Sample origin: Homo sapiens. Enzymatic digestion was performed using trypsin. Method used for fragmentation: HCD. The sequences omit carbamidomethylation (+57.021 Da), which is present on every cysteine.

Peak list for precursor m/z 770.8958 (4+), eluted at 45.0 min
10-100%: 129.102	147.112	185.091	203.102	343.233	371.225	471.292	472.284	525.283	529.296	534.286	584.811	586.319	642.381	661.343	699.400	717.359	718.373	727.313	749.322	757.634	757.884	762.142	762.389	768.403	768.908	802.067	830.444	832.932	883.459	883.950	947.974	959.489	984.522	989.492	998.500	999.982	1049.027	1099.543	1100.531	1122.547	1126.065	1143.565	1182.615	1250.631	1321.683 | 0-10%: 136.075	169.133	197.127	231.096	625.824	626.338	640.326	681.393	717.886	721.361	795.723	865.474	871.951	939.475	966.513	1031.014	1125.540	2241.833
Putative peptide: KEITGIGPSTTTETETIAKYEIMDGAPVK [firm, 99%]
Modified residues: none; Theoretical neutral mass: 3079.5635 Da; Precursor error: -3.0 ppm; Cleavages seen: 22 of 28; Protein's organism: Homo sapiens; Stretches of unproven order: K1-I3, T4-G5, P8-S9, G25-A26, P27-V28
Marked peaks: 642.381 = b6 | 883.459 = y16^2 | 998.500 = y18^2 | 699.400 = b7 | 343.233 = y3 | 717.359 = y7 | 471.292 = y5 | 586.319 = y6 | 1122.547 = y10 | 129.102 = y1-H2O | 947.974 = y17^2 | 1049.027 = y19^2 | 1126.065 = b21^2 | 768.908 = y14^2 13C | 830.444 = y8 | 984.522 = b10 | 768.403 = y14^2 | 1321.683 = y12 | 529.296 = b5 | 1099.543 = y20^2 | 661.343 = y12^2 | 959.489 = y9 | 832.932 = y15^2 | 534.286 = b11-H2O^2 | 147.112 = y1 | 371.225 = b3 | 185.091 = internal-PS | 989.492 = y18-H2O^2 | 584.811 = b12-H2O^2 | 1250.631 = y11 | 1182.615 = b22^2 | 203.102 = internal-TT | 865.474 = b9-H2O | 625.824 = y11^2 | 231.096 = internal-TE | 136.075 = imm. Y | 966.513 = b10-H2O | 169.133 = internal-PV-CO | 681.393 = b7-H2O | 197.127 = internal-PV | 717.886 = y13^2